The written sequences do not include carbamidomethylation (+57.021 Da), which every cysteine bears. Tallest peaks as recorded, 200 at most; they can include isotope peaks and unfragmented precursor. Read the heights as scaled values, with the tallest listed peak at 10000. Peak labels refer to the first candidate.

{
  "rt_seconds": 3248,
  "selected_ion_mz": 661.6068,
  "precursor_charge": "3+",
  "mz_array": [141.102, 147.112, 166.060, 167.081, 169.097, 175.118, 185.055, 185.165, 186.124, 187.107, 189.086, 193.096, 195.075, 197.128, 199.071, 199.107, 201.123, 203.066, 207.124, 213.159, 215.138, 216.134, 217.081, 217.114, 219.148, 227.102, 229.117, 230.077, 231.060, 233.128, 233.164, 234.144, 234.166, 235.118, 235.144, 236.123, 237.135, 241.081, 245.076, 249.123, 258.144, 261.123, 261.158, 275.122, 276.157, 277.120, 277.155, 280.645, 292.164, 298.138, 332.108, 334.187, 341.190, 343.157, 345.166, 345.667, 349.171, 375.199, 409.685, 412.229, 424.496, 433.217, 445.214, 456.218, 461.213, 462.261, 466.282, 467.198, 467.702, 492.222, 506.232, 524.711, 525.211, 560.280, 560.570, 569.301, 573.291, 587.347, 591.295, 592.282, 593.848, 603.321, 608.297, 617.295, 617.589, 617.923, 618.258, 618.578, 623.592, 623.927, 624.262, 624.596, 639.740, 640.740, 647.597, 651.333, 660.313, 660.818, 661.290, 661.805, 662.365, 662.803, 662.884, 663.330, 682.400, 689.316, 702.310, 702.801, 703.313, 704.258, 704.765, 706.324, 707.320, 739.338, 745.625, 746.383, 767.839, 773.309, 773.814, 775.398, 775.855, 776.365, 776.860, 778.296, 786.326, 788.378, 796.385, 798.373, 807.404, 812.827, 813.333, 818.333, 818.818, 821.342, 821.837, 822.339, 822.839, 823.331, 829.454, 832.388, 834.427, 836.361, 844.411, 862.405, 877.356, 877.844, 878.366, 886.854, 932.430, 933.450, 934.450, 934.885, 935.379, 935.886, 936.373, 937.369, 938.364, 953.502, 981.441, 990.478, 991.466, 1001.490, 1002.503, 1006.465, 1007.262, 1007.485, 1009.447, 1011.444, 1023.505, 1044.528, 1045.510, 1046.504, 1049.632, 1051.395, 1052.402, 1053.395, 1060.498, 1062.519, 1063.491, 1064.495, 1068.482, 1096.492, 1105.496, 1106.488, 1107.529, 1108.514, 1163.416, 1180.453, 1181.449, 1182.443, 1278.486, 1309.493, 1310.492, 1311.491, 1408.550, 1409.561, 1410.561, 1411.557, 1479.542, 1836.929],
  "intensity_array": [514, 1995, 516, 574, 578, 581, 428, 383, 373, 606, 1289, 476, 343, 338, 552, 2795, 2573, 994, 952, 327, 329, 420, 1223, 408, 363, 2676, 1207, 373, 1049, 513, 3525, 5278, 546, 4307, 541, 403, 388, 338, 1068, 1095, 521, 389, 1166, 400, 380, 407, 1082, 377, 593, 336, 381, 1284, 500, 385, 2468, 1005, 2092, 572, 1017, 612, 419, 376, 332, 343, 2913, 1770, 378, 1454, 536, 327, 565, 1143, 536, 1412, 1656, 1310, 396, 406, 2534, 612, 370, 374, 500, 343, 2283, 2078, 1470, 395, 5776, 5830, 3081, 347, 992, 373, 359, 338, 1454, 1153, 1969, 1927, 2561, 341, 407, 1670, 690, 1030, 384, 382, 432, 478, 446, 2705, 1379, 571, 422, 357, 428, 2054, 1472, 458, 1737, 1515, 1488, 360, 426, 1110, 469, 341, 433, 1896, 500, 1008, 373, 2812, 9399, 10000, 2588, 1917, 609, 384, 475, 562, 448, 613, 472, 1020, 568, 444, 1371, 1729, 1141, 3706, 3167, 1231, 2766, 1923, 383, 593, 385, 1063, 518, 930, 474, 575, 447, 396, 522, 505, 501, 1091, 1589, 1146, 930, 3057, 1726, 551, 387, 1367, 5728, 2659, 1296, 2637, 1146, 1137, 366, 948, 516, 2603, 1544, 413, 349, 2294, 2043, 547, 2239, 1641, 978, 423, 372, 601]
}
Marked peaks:
147.11	y1
216.13	y2-18
217.11	y2-17
234.14	y2
334.19	int. PHV
349.17	y3
461.21	int. PEPH
462.26	y4
560.28	int. PEPHV
573.29	y5-18
591.30	y5
623.59	y16^3+
623.93	y16^3+ 13C
624.26	y16^3+ 13C2
624.60	y16^3+ 13C3
706.32	y6
707.32	y6 13C
773.31	y13^2+
773.81	y13^2+ 13C
812.83	y14-18^2+
813.33	y14-18^2+ 13C
821.34	y7
821.84	y14^2+
822.34	y14^2+ 13C
822.84	y14^2+ 13C2
877.36	y15-18^2+
877.84	y15-17^2+
934.89	y16^2+
935.38	y16^2+ 13C
935.89	y16^2+ 13C2
1051.40	y9
1052.40	y9 13C
1163.42	y10-17
1180.45	y10
1181.45	y10 13C
1182.44	y10 13C2
1309.49	y11
1310.49	y11 13C
1311.49	y11 13C2
1408.55	y12
1409.56	y12 13C
1410.56	y12 13C2
1411.56	y12 13C3
Potential peptides:
1. [+43.0058]-APEPHVEEDDDDELDSK, 0.99
Modifications: carbamylation on the N-terminus
Elemental formula: C80H119N21O38
Share of listed intensity explained: 41%
Species: Homo sapiens
Neutral mass: 1981.799 Da

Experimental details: Species sampled: Homo sapiens. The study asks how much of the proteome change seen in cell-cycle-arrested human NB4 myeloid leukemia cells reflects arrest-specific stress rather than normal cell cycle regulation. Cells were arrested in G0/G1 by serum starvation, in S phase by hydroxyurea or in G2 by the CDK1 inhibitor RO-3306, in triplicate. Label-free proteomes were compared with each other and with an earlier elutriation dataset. Conditions of this sample: strain: NB4; material: cells; medium: RPMI-1640; method: label-free nanoLC-MS/MS, Q Exactive, Top10 HCD. Proteolytic enzyme: trypsin. Peptides were fragmented with HCD.